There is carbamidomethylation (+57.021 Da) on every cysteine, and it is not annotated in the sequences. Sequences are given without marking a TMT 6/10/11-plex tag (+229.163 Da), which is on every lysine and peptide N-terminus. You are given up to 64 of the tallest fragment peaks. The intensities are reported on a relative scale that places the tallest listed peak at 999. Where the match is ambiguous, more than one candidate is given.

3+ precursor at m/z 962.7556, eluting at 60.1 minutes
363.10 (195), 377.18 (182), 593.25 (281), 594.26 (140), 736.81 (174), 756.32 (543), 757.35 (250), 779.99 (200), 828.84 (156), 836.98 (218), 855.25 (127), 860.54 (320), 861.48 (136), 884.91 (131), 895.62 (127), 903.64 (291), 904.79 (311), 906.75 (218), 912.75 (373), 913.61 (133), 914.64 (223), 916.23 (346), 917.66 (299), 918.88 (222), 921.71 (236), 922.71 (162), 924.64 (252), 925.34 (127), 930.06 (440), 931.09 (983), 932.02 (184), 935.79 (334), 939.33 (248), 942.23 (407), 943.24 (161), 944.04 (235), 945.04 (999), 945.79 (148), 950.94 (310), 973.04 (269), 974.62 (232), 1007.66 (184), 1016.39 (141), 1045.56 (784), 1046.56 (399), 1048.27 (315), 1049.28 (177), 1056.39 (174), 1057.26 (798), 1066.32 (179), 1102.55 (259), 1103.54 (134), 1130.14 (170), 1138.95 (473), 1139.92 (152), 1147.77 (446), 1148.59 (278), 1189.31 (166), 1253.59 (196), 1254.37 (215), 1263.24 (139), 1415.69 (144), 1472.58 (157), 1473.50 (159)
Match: FPSGNQGGAGPSQGSGGGTGGSVYTEDND (99%)
Modified residues: only the fixed ones
Elemental formula: C115[13C]4H177N34[15N]O49
Bonds covered: 15 of 28
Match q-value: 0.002
From protein: Transitional endoplasmic reticulum ATPase (VCP, P55072)
Observed mass: 2885.245 Da
Interpreted peaks:
1057.26 b23-H2O(2+)
1045.56 b9
756.32 y6
1147.77 b24(2+)
942.23 y8
1046.56 b9 M+1
916.23 b19(2+)
860.54 b6
593.25 y5
973.04 b21(2+)
1102.55 b10
757.35 y6 M+1
974.62 b8
836.98 b17(2+)
779.99 b15(2+)
1253.59 b26-H2O(2+) or y13-H2O
363.10 y3
1007.66 b22-H2O(2+)
377.18 b1
1066.32 b23(2+)
1056.39 y10
1189.31 b25-H2O(2+)
943.24 y8 M+1
1473.50 y16 M+1
1472.58 y16
1415.69 y15
1016.39 b22(2+)
594.26 y5 M+1
861.48 b6 M+1
1103.54 b10 M+1
855.25 y7
925.34 y8-NH3

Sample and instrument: The sample comes from Homo sapiens. Conditions of this sample: fraction: 17. The proteins had been digested by trypsin. Instrument used: Orbitrap Fusion Lumos. Fragmentation used: CID. Fragment masses are of low resolution, good to about 0.5 m/z.